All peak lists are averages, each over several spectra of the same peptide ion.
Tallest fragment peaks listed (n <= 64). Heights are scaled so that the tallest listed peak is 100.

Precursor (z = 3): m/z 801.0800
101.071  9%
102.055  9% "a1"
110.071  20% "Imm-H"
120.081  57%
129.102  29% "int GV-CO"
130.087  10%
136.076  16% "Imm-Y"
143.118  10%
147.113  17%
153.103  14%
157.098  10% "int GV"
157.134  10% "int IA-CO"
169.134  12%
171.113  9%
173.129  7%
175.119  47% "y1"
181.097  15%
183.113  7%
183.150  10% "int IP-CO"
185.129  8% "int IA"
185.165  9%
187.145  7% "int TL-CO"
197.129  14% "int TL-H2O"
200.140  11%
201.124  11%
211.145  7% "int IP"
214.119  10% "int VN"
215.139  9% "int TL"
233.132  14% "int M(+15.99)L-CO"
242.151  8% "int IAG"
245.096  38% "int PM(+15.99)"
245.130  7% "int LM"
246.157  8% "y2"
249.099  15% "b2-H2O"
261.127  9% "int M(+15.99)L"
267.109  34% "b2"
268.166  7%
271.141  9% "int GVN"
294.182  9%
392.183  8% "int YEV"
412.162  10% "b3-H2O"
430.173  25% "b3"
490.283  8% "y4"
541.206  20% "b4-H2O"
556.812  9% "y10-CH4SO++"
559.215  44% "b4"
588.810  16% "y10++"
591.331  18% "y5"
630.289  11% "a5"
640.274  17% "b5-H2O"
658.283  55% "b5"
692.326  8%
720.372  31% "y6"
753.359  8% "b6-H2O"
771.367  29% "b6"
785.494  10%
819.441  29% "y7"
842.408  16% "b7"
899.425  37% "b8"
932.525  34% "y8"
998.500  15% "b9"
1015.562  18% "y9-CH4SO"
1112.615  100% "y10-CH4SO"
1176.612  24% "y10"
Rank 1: EHYEVIAGVNIPM(+15.99)LVETLMAR, confident
PTMs: oxidation on M13
Molecular formula: C106H173N27O32S2
Theoretical neutral mass: 2400.2181 Da
Species: Escherichia coli
Residues whose order the peaks leave open: E1-H2, N10-I11, P12-M13, L18-M19

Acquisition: Species of origin: Escherichia coli. Method used for fragmentation: HCD.